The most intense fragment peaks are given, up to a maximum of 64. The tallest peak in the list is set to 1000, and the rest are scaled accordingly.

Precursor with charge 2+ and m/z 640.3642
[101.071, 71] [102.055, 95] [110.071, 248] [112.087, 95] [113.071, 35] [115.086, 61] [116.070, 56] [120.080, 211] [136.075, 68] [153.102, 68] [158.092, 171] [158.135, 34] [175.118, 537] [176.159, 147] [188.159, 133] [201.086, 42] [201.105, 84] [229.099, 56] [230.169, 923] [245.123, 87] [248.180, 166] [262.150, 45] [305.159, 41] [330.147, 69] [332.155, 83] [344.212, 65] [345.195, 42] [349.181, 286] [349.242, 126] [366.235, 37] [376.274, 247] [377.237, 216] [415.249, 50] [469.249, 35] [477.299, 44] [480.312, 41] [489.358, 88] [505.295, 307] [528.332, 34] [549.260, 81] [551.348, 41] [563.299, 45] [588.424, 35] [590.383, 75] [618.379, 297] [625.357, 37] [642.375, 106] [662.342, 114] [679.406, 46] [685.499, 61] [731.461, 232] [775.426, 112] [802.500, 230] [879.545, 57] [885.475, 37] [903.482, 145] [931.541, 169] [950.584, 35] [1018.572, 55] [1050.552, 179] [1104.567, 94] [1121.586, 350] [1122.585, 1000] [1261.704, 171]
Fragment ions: 175.118 [y1 +R]; 262.150 [y2 +S]; 349.181 [y3 +S]; 549.260 [y5 +AE]; 662.342 [y6 +L]; 775.426 [y7 +I]; 903.482 [y8 +Q]; 377.237 [b1 +(tmt)-F]; 505.295 [b2 +Q]; 618.379 [b3 +I]; 731.461 [b4 +L]; 802.500 [b5 +A]; 931.541 [b6 +E]; 1018.572 [b7 +S]; 158.092 [y1-NH3]; 245.123 [y2-NH3]; 332.155 [y3-NH3]; 885.475 [y8-H2O]; 349.242 [a1]; 477.299 [a2]; 590.383 [a3]; 201.086 [internal-AE]; 101.071 [immonium Q]; 102.055 [immonium E]; 112.087 [immonium R-NH3]; 120.080 [immonium F]; 230.169 [whole tag]
Putative IDs:
* (tmt)-FQILAESSR [99%]
Molecular formula: C54[13C]4H95N14[15N]O17 | Error: +0.3 ppm | Intensity explained: 54% | Taxon: Nematostella vectensis | Neutral mass: 1278.714 Da | Order not fixed by the main ion series: none

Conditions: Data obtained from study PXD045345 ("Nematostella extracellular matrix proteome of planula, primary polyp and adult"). Material from Nematostella vectensis was analysed. Recorded for this sample: material: decellularized mesoglea (extracellular matrix). Peptides were generated by digestion with trypsin. Data were collected on Q Exactive.